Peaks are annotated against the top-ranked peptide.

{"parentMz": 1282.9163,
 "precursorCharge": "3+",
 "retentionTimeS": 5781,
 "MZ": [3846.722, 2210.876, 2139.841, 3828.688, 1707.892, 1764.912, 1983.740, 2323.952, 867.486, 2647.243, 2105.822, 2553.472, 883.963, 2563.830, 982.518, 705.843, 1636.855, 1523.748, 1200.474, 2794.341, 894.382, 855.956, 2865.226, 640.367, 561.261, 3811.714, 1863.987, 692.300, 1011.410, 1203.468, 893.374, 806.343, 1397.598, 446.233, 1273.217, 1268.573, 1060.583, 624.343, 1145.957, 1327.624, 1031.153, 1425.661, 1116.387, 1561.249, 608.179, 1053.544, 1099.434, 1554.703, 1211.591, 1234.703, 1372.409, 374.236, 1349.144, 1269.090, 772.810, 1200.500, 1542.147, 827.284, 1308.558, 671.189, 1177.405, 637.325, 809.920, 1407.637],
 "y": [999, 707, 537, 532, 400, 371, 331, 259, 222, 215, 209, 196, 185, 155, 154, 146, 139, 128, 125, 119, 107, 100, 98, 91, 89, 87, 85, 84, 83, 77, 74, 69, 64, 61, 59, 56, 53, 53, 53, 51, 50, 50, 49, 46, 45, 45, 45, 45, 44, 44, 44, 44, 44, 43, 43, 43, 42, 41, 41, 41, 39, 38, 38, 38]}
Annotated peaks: y4 = 446.233, y5 = 561.261, b6 = 640.367, b8 = 867.486, b9 = 982.518, b10 = 1053.544, y25(2+) = 1397.598, b15 = 1523.748, b16 = 1636.855, b17 = 1707.892, b18 = 1764.912, b19 = 1863.987, y16 = 1983.740, y18 = 2139.841, y19 = 2210.876, y20 = 2323.952, y26 = 2865.226, prec = 3846.722
What it could be: {"LEGLLNQVDAGGDQIIAGVNM(ox)YDDIFC(cam)SNM(ox)DANNK": "very likely"}
Chemical formula: C160H252N44O60S3
Error: +2.3 ppm
Precursor neutral mass: 3845.727 Da
Residues whose order the peaks leave open: L1-N6, Q7-V8, G11-I15, N20-M30, A32-K35

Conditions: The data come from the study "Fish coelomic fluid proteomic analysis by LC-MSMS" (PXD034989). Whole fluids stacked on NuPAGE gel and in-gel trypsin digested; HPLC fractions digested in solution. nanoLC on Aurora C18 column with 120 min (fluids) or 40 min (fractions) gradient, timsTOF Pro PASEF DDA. For digestion, trypsin was used. Mass spectrometer used: timsTOF Pro.